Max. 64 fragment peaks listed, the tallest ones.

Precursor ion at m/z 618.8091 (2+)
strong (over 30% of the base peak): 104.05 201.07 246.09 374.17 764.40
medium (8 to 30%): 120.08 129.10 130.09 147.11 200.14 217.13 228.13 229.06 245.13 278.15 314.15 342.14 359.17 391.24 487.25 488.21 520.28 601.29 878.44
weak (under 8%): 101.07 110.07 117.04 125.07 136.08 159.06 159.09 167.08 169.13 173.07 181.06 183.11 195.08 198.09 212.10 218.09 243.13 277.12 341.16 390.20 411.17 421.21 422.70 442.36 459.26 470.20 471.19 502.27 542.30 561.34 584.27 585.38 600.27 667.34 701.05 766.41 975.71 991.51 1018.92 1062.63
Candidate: MNINPFELMK - probable or MNLNPFEIMK - unlikely
PTMs: none | Calculated mass: 1235.6043 Da | Precursor mass error: -0.5 ppm | Matched intensity: 80% | Bond coverage: 8 of 9 | Precursor neutral mass: 1235.604 Da
Fragment matches for the leading candidate:
147.11,y1
278.15,y2
391.24,y3
520.28,y4
667.34,y5
764.40,y6
878.44,y7
991.51,y8
246.09,b2
359.17,b3
129.10,y1-H2O
130.09,y1-NH3
502.27,y4-H2O
487.25,y8-H2O++
229.06,b2-NH3
341.16,b3-H2O
342.14,b3-NH3
218.09,a2
200.14,internal NI-CO
212.10,internal NP
217.13,internal PF-CO
228.13,internal NI
243.13,internal EL
245.13,internal PF
277.12,internal FE
374.17,internal PFE
390.20,internal FEL
488.21,internal NPFE
104.05,imm M
120.08,imm F

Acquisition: Recorded for this sample: material: cell pellet. The digestion used trypsin. Acquired on Q Exactive.